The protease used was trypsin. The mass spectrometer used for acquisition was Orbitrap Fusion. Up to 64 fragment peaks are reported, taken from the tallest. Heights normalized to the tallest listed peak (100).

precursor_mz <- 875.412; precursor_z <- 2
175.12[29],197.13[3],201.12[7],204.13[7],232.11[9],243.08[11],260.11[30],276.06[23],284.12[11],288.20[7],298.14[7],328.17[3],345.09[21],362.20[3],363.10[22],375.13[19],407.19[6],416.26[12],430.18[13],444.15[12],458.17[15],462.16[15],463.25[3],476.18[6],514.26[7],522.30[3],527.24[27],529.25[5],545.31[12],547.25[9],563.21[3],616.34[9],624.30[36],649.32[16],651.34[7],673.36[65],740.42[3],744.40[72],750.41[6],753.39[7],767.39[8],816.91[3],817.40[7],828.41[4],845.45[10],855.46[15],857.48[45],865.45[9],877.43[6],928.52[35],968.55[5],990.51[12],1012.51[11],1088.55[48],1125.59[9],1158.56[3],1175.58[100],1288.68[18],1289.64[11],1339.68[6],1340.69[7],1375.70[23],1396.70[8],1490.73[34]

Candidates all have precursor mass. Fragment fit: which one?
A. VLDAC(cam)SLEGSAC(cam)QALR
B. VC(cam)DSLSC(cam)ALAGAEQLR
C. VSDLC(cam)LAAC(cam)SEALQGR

Choice B, VC(cam)DSLSC(cam)ALAGAEQLR.

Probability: 99%
Peak identities: 175.12 y1, 201.12 internal SL, 232.11 a2, 260.11 b2, 276.06 internal C(cam)D, 288.20 y2, 345.09 internal C(cam)DS-H2O, 363.10 internal C(cam)DS, 375.13 b3, 416.26 y3, 444.15 b4-H2O, 462.16 b4, 476.18 internal C(cam)DSL, 545.31 y4, 616.34 y5, 673.36 y6, 744.40 y7, 857.48 y8, 928.52 y9, 1088.55 y10, 1158.56 y11-NH3, 1175.58 y11, 1288.68 y12, 1375.70 y13, 1490.73 y14